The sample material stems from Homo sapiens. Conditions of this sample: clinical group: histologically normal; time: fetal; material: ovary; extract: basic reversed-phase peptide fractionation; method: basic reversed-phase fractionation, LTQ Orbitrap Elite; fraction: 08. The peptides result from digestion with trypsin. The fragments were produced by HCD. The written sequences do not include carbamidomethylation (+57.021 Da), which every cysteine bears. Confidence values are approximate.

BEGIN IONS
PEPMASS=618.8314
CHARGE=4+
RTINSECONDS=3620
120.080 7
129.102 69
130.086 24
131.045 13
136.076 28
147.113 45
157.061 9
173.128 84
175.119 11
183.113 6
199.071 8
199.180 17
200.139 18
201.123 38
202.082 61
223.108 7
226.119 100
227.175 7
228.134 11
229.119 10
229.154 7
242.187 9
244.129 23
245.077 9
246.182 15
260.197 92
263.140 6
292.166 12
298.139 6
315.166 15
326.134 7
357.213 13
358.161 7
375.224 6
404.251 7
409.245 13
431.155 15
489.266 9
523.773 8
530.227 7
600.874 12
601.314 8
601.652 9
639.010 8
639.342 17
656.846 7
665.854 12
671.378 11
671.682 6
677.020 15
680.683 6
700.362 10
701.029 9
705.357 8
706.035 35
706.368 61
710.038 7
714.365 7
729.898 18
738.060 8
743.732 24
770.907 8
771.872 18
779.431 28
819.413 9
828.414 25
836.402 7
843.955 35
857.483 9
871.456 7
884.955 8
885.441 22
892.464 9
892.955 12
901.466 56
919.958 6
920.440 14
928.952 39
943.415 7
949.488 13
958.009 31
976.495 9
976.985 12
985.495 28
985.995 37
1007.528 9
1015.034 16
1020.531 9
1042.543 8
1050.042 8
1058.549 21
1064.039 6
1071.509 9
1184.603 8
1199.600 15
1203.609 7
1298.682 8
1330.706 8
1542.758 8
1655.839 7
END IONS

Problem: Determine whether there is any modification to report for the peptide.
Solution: Yes, specifically carbamylation on the N-terminus.

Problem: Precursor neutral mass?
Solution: 2471.296 Da, the result of (m/z minus 1.00728) times 4.

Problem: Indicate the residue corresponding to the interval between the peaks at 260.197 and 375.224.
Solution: The difference is 115.027, which corresponds to aspartate (D), residue mass 115.027.

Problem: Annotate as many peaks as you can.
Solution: 147.113 [y1 +K]; 260.197 [y2 +L]; 375.224 [y3 +D]; 489.266 [y4 +N]; 1330.706 [y11]; 665.854 [y11^2+]; 729.898 [y12^2+ +K]; 779.431 [y13^2+ +V]; 843.955 [y14^2+ +E]; 901.466 [y15^2+ +D]; 601.314 [y15^3+]; 958.009 [y16^2+ +L]; 639.010 [y16^3+]; 1015.034 [y17^2+ +N]; 677.020 [y17^3+]; 1058.549 [y18^2+ +S]; 706.035 [y18^3+]; 743.732 [y19^3+ +L]; 131.045 [b1 +(carb)-S]; 244.129 [b2 +L]; 357.213 [b3 +L]; 671.378 [b6 +SNL]; 871.456 [b15^2+]; 129.102 [y1-H2O]; 130.086 [y1-NH3]; 242.187 [y2-H2O]; 714.365 [y6-NH3]; 656.846 [y11-H2O^2+]; 892.464 [y15-H2O^2+]; 892.955 [y15-NH3^2+]; 949.488 [y16-NH3^2+]; 1050.042 [y18-NH3^2+]; 226.119 [b2-H2O]; 173.128 [int(LS-CO)]; 183.113 [int(LS-H2O)]; 199.180 [int(LL-CO)]; 200.139 [int(NL-CO)]; 201.123 [int(LS)]; 202.082 [int(SN)]; 227.175 [int(LL)]; 228.134 [int(NL)]; 229.119 [int(LD)]; 245.077 [int(DE)]; 315.166 [int(LSN)]; 358.161 [int(LDE)]; 601.652 [y15^3+ isotope]; 639.342 [y16^3+ isotope]; 706.368 [y18^3+ isotope]

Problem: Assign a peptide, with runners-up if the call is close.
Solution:
1. (carb)-SLLSNLDEVKKEREGLENDLK, probability 0.99

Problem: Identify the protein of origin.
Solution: Programmed cell death 6-interacting protein (PDCD6IP, Q8WUM4), residues 554 to 574.